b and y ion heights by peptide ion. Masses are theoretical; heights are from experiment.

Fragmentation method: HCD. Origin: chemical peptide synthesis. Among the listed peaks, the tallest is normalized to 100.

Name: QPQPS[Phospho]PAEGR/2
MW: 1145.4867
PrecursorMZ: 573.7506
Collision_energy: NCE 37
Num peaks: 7
175.119 32 y1+
226.119 23 b2+
232.140 57 y2+
354.177 16 b3+
361.183 16 y3+
397.166 41 y7++
529.273 100 y5+

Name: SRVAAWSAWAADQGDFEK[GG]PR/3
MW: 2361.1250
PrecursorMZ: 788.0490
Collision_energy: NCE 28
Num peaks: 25
175.119 16 y1+
272.172 36 y2+
415.219 11 b8++
508.259 10 b9++
514.310 19 y3+
543.778 22 b10++
603.281 14 y9++
638.799 10 y10++
643.352 24 y4+
671.362 29 b6+
729.350 8 b14++
758.394 22 b7+
767.358 12 y12++
790.421 30 y5+
829.432 100 b8+
905.448 13 y6+
962.469 80 y7+
1015.511 39 b9+
1086.548 34 b10+
1090.528 37 y8+
1157.585 13 b11+
1205.555 41 y9+
1272.612 18 b12+
1276.592 36 y10+
1347.629 22 y11+

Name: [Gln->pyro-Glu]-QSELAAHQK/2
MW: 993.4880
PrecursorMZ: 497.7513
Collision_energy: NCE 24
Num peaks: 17
147.113 10 y1+
199.071 5 b2+
275.171 25 y2+
277.656 3 y5++
328.114 30 b3+
334.198 25 y6++
398.719 9 y7++
412.230 30 y3+
441.198 53 b4+
483.267 77 y4+
512.235 35 b5+
554.305 100 y5+
583.272 7 b6+
667.389 18 y6+
720.331 17 b7+
796.431 1 y7+
848.390 10 b8+

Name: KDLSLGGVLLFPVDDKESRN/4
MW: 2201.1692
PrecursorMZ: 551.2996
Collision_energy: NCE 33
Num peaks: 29
133.061 7 y1+
244.129 2 b2+
307.679 2 b6++
336.190 1 b7++
353.840 5 y9+++
357.213 2 b3+
374.683 3 y6++
376.194 5 y3+
385.724 2 b8++
402.863 3 y10+++
432.196 3 y7++
444.245 2 b4+
481.731 5 y8++
505.237 4 y4+
530.257 100 y9++
557.329 3 b5+
603.791 54 y10++
614.351 2 b6+
633.331 5 y5+
660.333 14 y11++
671.372 19 b7+
716.875 8 y12++
748.358 4 y6+
770.441 22 b8+
863.385 8 y7+
883.525 8 b9+
962.454 3 y8+
996.609 2 b10+
1059.506 7 y9+

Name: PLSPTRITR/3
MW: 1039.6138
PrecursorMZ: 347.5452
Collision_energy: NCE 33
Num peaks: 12
175.119 39 y1+
211.144 6 b2+
276.167 8 y2+
298.176 3 b3+
323.703 3 y5++
372.230 35 y6++
389.251 11 y3+
415.746 97 y7++
472.288 100 y8++
646.399 2 y5+
743.452 5 y6+
830.484 1 y7+

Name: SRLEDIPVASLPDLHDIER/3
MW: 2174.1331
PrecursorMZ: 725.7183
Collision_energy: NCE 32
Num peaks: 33
175.119 5 y1+
304.162 2 y2+
335.169 6 y5++
357.693 2 b6++
391.711 8 y6++
406.219 33 b7++
417.246 10 y3+
449.225 2 y7++
455.753 9 b8++
486.267 2 b4+
491.272 7 b9++
497.751 47 y8++
532.273 9 y4+
534.788 3 b10++
554.293 4 y9++
597.809 1 y10++
601.294 23 b5+
633.328 2 y11++
669.331 12 y5+
714.378 59 b6+
731.388 1 y13++
782.416 20 y6+
897.442 9 y7+
910.499 14 b8+
981.536 9 b9+
994.495 100 y8+
1068.568 21 b10+
1107.579 4 y9+
1181.652 11 b11+
1194.611 8 y10+
1265.648 7 y11+
1364.717 1 y12+
1393.732 2 b13+

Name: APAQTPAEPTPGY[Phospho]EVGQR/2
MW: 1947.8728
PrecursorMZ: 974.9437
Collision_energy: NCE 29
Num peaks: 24
169.097 14 b2+
175.119 6 y1+
240.134 7 b3+
360.199 11 y3+
368.193 23 b4+
459.267 6 y4+
469.241 62 b5+
588.310 4 y5+
592.261 4 y10++
637.330 9 b7+
740.827 31 y13++
766.373 34 b8+
791.351 10 y14++
855.380 2 y15++
888.361 2 y7+
939.425 8 y17++
964.473 7 b10+
985.414 43 y8+
1183.514 100 y10+
1312.557 5 y11+
1383.594 17 y12+
1480.647 99 y13+
1581.694 14 y14+
1780.790 2 y16+

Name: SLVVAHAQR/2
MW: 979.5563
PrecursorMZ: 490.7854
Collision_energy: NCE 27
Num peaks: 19
175.119 8 y1+
201.123 73 b2+
256.140 10 y4++
291.659 18 y5++
300.192 67 b3+
303.178 6 y2+
341.193 49 y6++
374.215 21 y3+
390.727 90 y7++
399.260 15 b4+
447.269 9 y8++
470.297 7 b5+
511.274 58 y4+
582.311 100 y5+
607.356 6 b6+
678.393 3 b7+
681.379 96 y6+
780.448 51 y7+
806.452 2 b8+

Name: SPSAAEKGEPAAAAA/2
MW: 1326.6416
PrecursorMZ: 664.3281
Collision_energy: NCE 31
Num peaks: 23
161.092 41 y2+
185.092 21 b2+
232.129 13 y3+
272.124 11 b3+
303.166 4 y4+
343.161 11 b4+
414.198 14 b5+
471.256 15 y6+
477.730 12 b10++
513.249 41 b11++
543.241 15 b6+
548.767 100 b12++
584.286 79 b13++
619.804 7 b14++
671.336 10 b7+
785.415 5 y9+
857.400 41 b9+
914.458 6 y10+
985.495 8 y11+
1025.490 15 b11+
1096.527 32 b12+
1143.564 8 y13+
1167.564 20 b13+